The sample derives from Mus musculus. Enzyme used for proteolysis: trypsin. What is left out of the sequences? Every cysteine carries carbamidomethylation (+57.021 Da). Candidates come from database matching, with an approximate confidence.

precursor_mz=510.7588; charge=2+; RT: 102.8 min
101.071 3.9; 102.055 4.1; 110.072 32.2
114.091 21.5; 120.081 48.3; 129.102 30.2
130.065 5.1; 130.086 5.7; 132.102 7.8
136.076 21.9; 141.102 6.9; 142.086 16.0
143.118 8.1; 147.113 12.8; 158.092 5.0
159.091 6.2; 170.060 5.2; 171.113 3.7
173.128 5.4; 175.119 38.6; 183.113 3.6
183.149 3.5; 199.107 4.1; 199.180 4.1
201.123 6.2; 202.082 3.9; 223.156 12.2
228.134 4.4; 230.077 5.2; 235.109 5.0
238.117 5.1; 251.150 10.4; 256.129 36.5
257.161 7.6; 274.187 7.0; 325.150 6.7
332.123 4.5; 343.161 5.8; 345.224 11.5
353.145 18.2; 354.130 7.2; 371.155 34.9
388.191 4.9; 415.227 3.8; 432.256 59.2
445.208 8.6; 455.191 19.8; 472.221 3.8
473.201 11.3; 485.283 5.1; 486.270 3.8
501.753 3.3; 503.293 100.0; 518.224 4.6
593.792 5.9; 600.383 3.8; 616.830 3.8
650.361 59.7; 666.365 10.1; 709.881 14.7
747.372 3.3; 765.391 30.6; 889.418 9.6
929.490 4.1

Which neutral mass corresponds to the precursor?
1019.503 Da = 2 × (m/z − 1.00728).

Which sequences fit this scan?
(fo)-LNDFASAVR
Certainty: probable, 85%
Other possibilities: something else (outside chance, 15%)

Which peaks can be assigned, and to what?
mz,ion
114.091,a_1+
120.081,imm. F
142.086,b_1+
143.118,int. AV-CO
158.092,y_1-NH3+
171.113,int. AV
175.119,y_1+
202.082,int. ND-CO
228.134,a_2+
230.077,int. ND
238.117,b_2-H2O+
256.129,b_2+
257.161,y_2-NH3+
274.187,y_2+
343.161,a_3+
345.224,y_3+
353.145,b_3-H2O+
354.130,b_3-NH3+
371.155,b_3+
415.227,y_4-NH3+
432.256,y_4+
485.283,y_5-H2O+
486.270,y_5-NH3+
501.753,p-H2O++
503.293,y_5+
518.224,b_4+
650.361,y_6+
747.372,y_7-H2O+
765.391,y_7+

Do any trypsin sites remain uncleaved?
None present.

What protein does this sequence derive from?
Cytochrome c oxidase subunit 5A, mitochondrial (Cox5a, P12787), residues 95 to 103.

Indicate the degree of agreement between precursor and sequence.
Computed m/z 510.7591, giving -0.6 ppm error.